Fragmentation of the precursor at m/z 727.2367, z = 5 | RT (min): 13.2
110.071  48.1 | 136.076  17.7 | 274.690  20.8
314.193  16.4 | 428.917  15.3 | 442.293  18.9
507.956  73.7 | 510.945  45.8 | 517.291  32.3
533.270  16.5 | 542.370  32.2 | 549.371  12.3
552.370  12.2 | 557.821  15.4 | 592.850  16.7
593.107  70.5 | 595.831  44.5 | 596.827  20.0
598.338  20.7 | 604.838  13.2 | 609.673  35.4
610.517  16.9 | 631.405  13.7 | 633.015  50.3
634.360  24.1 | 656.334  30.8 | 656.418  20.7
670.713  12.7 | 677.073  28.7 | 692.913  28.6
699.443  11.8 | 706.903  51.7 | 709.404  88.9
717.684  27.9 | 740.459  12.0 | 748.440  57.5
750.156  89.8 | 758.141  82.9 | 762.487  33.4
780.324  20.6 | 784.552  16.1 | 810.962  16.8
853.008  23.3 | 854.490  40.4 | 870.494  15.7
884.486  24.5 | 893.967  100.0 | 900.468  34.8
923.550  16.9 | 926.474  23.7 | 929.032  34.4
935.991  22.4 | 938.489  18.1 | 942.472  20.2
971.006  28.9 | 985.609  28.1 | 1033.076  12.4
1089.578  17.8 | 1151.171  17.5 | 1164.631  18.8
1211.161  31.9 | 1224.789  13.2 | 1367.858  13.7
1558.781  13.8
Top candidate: [TMTpro]-DDFK[TMTpro]GLQHLYALVLVNNK[TMTpro]ISK[TMTpro]
ID confidence: 90%
Mods: a TMTpro tag on the N-terminus, a TMTpro tag on K4, a TMTpro tag on K18 and a TMTpro tag on K21
Molecular formula: C143[13C]28H279N33[15N]8O43
Calculated mass: 3631.1608 Da
Intensity explained: 19%
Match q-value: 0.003
Measured neutral mass: 3631.147 Da
Order taken from the database: D1-K4, G5-Q7, Y10-A11, L14-V15, K18-K21
What each peak is: y4++ 542.37, y6++ 656.42, y8++ 762.49, y12++ 985.61, b4++ 557.82, b7++ 706.90, b8+++ 517.29, b11+++ 633.02, b12+++ 670.71, b6-NH3++ 634.36, Imm-H 110.07, Imm-Y 136.08

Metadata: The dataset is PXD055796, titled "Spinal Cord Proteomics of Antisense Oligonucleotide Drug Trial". Sampled organism(s): Homo sapiens. Sample details: run type: fraction series; material: spinal cord tissue; extract: high-pH reversed-phase peptide fraction; fraction: 57. Cleaved with trypsin. The peptide ions were fragmented by HCD; the mass spectrometer was Orbitrap Astral.